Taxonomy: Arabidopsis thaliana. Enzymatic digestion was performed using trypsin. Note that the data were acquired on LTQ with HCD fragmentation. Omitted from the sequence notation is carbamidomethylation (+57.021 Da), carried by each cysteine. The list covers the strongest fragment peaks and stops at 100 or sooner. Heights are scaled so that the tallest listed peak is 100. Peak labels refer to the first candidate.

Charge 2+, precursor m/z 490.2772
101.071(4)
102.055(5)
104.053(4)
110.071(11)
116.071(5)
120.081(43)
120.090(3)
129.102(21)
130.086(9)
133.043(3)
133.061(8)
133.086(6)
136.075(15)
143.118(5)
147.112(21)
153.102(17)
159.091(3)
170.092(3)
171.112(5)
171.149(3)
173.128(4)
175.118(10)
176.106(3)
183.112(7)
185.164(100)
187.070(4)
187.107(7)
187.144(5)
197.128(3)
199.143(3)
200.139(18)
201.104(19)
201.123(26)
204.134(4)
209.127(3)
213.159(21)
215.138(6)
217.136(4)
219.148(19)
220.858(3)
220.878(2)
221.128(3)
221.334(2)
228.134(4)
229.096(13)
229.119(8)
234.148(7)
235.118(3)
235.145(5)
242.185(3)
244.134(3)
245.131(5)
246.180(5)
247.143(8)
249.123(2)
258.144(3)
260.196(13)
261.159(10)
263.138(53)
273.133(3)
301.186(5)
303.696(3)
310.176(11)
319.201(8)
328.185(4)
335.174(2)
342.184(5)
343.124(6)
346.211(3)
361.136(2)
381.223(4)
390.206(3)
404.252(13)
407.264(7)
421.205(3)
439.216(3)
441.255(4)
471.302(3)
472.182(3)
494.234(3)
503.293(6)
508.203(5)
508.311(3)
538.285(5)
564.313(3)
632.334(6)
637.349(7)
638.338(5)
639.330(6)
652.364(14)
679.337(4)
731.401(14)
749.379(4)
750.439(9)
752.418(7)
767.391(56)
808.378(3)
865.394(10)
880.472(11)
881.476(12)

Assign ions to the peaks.
120.081 imm(F)
129.102 y1-H2O
130.086 y1-NH3
147.112 y1
185.164 a2
213.159 b2
242.185 y2-H2O
260.196 y2
310.176 b3-H2O
328.185 b3
361.136 int. DGST
407.264 y3
508.311 y4
652.364 y6
749.379 y7-H2O
767.391 y7
880.472 y8
881.476 y8 M+1

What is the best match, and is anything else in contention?
VIDGSTFLK (confidence 99%)

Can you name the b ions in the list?
b2 and b3.

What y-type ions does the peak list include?
y1, y2, y3, y4, y6, y7 and y8.